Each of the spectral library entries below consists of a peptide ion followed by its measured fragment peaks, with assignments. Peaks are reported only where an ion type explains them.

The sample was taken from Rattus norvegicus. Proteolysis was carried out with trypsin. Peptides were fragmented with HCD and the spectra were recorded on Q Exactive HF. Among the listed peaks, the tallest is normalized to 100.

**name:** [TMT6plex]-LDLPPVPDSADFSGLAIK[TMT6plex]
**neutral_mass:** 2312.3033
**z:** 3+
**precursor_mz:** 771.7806
mz	abundance	annotation
120.081	43	imm(F)
187.071	7	AD internal
213.087	9	PD internal
230.171	32	tag ion
282.110	8	PDS-H2O internal
300.120	11	PDS internal
343.254	9	b1
376.276	88	y1
458.283	20	b2
486.184	46	PDSAD internal
489.362	57	y2
560.398	46	y3
571.366	56	b3
668.415	9	b4
673.482	9	y4
730.502	26	y5
817.538	33	y6
836.546	13	a6
864.541	100	b6
1079.630	9	y8
1349.714	7	b11
$$$$
Match probability: 99%

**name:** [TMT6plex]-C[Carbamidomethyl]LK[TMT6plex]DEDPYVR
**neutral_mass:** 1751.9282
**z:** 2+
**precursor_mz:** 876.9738
mz	abundance	annotation
175.119	13	y1
230.171	14	tag ion
390.202	2	b1
517.277	2	y4-NH3
534.304	100	y4
610.324	4	b6²⁺
649.330	2	y5
778.375	5	y6
868.463	7	precursor-NH3²⁺
975.570	9	b4
1104.610	2	b5
1219.641	54	b6
$$$$
Match probability: 99%